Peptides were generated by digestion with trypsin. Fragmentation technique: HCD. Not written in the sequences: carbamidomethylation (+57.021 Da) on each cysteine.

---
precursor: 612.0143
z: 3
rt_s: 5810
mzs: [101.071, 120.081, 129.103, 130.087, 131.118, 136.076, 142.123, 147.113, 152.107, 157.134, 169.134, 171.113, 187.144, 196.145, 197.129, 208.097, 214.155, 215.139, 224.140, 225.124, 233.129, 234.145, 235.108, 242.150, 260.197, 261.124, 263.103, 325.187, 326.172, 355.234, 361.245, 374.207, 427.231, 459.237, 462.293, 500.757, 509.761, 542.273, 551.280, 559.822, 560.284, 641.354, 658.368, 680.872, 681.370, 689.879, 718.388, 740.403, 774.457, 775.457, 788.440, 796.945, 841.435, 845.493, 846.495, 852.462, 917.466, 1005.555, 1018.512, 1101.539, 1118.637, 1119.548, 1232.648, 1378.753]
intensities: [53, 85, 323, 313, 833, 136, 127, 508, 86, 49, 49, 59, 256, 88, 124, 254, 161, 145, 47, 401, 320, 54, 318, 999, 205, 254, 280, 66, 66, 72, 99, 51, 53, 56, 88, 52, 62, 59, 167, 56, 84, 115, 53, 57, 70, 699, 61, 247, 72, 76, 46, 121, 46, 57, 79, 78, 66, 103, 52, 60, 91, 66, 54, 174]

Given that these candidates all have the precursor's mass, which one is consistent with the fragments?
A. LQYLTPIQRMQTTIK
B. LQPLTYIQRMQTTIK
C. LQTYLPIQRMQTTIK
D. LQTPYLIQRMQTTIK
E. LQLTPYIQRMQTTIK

E; LQLTPYIQRMQTTIK.

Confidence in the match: confident, 99%
Peak annotations: Imm-Q at 101.071, y1-H2O at 129.103, y1-NH3 at 130.087, Imm-Y at 136.076, y1 at 147.113, LT-CO internal at 187.144, LT-H2O internal at 197.129, a2 at 214.155, LT internal at 215.139, b2-H2O at 224.140, b2-NH3 at 225.124, PY-CO internal at 233.129, b2 at 242.150, y2 at 260.197, PY internal at 261.124, b3 at 355.234, y3 at 361.245, PYI internal at 374.207, y4 at 462.293, y9++ at 559.822, y10++ at 641.354, PYIQR internal at 658.368, y11-H2O++ at 680.872, y11-NH3++ at 681.370, y11++ at 689.879, y12++ at 740.403, y13-NH3++ at 788.440, y13++ at 796.945, y14-NH3++ at 852.462, y8 at 1005.555, y9 at 1118.637, y11 at 1378.753